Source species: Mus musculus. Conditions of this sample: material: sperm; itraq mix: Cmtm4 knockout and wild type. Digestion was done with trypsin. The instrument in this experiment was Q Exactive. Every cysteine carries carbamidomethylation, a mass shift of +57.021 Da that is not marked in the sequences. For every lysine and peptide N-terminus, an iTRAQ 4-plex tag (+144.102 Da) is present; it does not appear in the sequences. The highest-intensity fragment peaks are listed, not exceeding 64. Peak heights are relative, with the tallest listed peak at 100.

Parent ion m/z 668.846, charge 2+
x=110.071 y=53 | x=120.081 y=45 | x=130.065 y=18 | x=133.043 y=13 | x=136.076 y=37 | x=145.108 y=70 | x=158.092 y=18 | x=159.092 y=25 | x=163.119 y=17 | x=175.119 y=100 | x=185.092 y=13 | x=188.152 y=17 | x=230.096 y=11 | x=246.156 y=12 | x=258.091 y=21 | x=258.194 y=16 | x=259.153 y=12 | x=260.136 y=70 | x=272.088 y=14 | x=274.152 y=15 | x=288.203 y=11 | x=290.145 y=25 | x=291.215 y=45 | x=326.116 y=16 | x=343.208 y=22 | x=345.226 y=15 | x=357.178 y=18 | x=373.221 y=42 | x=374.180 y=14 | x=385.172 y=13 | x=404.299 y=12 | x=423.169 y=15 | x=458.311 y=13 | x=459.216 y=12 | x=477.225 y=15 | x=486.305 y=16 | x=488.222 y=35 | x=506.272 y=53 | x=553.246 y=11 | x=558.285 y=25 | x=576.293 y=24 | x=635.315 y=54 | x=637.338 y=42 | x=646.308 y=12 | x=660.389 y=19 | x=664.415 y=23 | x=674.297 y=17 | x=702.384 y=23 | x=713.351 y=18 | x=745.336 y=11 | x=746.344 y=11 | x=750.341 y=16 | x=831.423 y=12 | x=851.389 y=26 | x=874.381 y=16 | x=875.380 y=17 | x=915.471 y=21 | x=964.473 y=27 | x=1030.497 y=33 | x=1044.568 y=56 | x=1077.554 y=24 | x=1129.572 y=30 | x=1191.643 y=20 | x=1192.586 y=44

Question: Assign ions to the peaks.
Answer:
175.119: y1 +R
506.272: y4 +PFS
635.315: y5 +E
750.341: y6 +D
851.389: y7 +T
964.473: y8 +L
1077.554: y9 +L
260.136: b1 +D
373.221: b2 +L
486.305: b3 +L
702.384: b5 +TD
831.423: b6 +E
158.092: y1-NH3
345.226: a2
458.311: a3
120.081: immonium F
145.108: cleaved tag

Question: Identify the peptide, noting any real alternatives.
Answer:
  DLLTDEPFSR [99%]